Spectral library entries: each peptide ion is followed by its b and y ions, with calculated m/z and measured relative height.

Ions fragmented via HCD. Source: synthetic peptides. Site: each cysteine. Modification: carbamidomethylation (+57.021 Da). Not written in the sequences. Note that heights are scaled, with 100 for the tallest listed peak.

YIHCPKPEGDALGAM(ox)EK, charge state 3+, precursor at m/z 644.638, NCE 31
147.113  31 = y(1)+
276.155  16 = y(2)+
277.155  27 = b(2)+
332.670  5 = y(6)++
400.200  15 = b(6)++
414.214  100 = b(3)+
423.191  17 = y(3)+
448.726  7 = b(7)++
494.228  13 = y(4)+
513.247  15 = b(8)++
541.758  5 = b(9)++
551.249  90 = y(5)+
567.261  66 = y(11)++
574.244  50 = b(4)+
599.271  22 = b(10)++
631.308  27 = y(12)++
634.790  13 = b(11)++
664.333  46 = y(6)+
679.835  42 = y(13)++
691.332  11 = b(12)++
719.843  16 = b(13)++
735.371  38 = y(7)+
755.361  14 = b(14)++
759.850  82 = y(14)++
799.392  16 = b(6)+
828.379  82 = y(15)++
828.879  77 = b(15)++
850.398  12 = y(8)+
907.419  46 = y(9)+
1025.487  4 = b(8)+
1036.462  18 = y(10)+
1133.514  77 = y(11)+
1261.609  4 = y(12)+
1268.573  7 = b(11)+
1358.662  25 = y(13)+

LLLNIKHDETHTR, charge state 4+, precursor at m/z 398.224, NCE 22
175.119  1 = y(1)+
207.116  1 = y(3)++
227.175  8 = b(2)+
257.640  3 = y(4)++
276.167  1 = y(2)+
299.139  1 = y(7)+++
322.162  1 = y(5)++
340.259  1 = b(3)+
341.837  1 = y(8)+++
379.532  1 = y(9)+++
379.675  2 = y(6)++
413.226  2 = y(3)+
417.546  8 = y(10)+++
448.204  7 = y(7)++
454.302  1 = b(4)+
455.241  100 = y(11)+++
474.287  1 = b(8)++
492.935  58 = y(12)+++
512.252  5 = y(8)++
514.273  2 = y(4)+
538.809  1 = b(9)++
568.794  7 = y(9)++
625.815  17 = y(10)++
643.316  1 = y(5)+
682.357  4 = y(11)++
758.343  2 = y(6)+
895.402  1 = y(7)+
1023.497  1 = y(8)+

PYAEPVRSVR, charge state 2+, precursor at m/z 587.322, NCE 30
175.119  100 = y(1)+
261.123  61 = b(2)+
332.160  42 = b(3)+
357.224  89 = y(6)++
361.219  8 = y(3)+
457.264  14 = y(8)++
461.203  51 = b(4)+
538.796  38 = y(9)++
713.442  46 = y(6)+
913.521  33 = y(8)+
999.526  42 = b(9)+

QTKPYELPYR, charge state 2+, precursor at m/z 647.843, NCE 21
175.119  2 = y(1)+
230.114  12 = b(2)+
358.208  8 = b(3)+
435.235  10 = y(3)+
533.290  30 = y(8)++
548.319  20 = y(4)+
583.814  3 = y(9)++
677.362  3 = y(5)+
747.367  7 = b(6)+
840.425  4 = y(6)+
937.478  100 = y(7)+
1065.573  10 = y(8)+

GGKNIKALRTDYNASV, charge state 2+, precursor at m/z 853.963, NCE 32
118.086  4 = y(1)+
205.118  25 = y(2)+
243.145  43 = b(3)+
276.155  4 = y(3)+
357.188  81 = b(4)+
470.272  59 = b(5)+
553.262  6 = y(5)+
577.836  26 = b(11)++
598.367  6 = b(6)+
659.367  19 = b(12)++
669.404  12 = b(7)+
716.389  74 = b(13)++
732.894  10 = y(13)++
751.907  90 = b(14)++
782.488  7 = b(8)+
795.423  59 = b(15)++
796.941  9 = y(14)++
925.437  25 = y(8)+
938.589  11 = b(9)+
1038.521  33 = y(9)+
1109.559  95 = y(10)+
1154.664  23 = b(11)+
1237.654  100 = y(11)+
1317.727  5 = b(12)+
1350.738  28 = y(12)+
1431.770  6 = b(13)+
1464.781  24 = y(13)+

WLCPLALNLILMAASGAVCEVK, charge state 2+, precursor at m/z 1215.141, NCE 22
300.171  19 = b(2)+
460.201  76 = b(3)+
535.254  20 = y(4)+
670.338  20 = b(5)+
741.375  51 = b(6)+
762.381  38 = y(7)+
849.413  41 = y(8)+
854.459  38 = b(7)+
920.451  64 = y(9)+
985.544  42 = y(19)++
991.488  74 = y(10)+
1065.560  100 = y(20)++
1081.586  38 = b(9)+
1122.528  65 = y(11)+
1194.670  32 = b(10)+
1235.612  87 = y(12)+
1307.754  30 = b(11)+
1348.696  59 = y(13)+
1438.795  22 = b(12)+
1461.780  39 = y(14)+
1509.832  29 = b(13)+
1575.823  61 = y(15)+
1688.907  44 = y(16)+
1970.081  55 = y(19)+

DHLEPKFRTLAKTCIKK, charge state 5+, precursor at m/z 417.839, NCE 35
147.113  38 = y(1)+
194.650  1 = y(3)++
253.093  100 = b(2)+
274.665  1 = y(4)++
275.208  11 = y(2)+
325.189  5 = y(5)++
366.177  47 = b(3)+
375.533  1 = b(9)+++
388.292  5 = y(3)+
389.236  4 = y(6)++
406.917  1 = y(10)+++
424.755  3 = y(7)++
455.939  20 = y(11)+++
495.220  19 = b(4)+
498.638  14 = y(12)+++
513.288  2 = b(13)+++
530.989  8 = y(13)+++
531.821  1 = y(9)++
548.323  5 = y(4)+
649.370  6 = y(5)+
654.857  1 = b(11)++
683.405  6 = y(11)++
747.453  2 = y(12)++
777.465  1 = y(6)+
848.502  1 = y(7)+

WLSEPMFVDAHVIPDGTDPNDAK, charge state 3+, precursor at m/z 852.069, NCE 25
147.113  4 = y(1)+
218.150  10 = y(2)+
300.171  67 = b(2)+
387.203  18 = b(3)+
515.228  6 = y(10)++
516.245  19 = b(4)+
544.273  49 = y(5)+
613.298  2 = b(5)+
621.304  5 = y(12)++
657.303  3 = b(11)++
706.837  9 = b(12)++
725.352  8 = y(14)++
763.379  7 = b(13)++
782.866  4 = y(15)++
817.369  9 = y(8)+
971.454  4 = y(18)++
1019.981  92 = y(19)++
1029.448  57 = y(10)+
1084.502  10 = y(20)++
1128.018  100 = y(21)++
1142.532  16 = y(11)+
1184.560  13 = y(22)++
1241.601  10 = y(12)+
1378.660  4 = y(13)+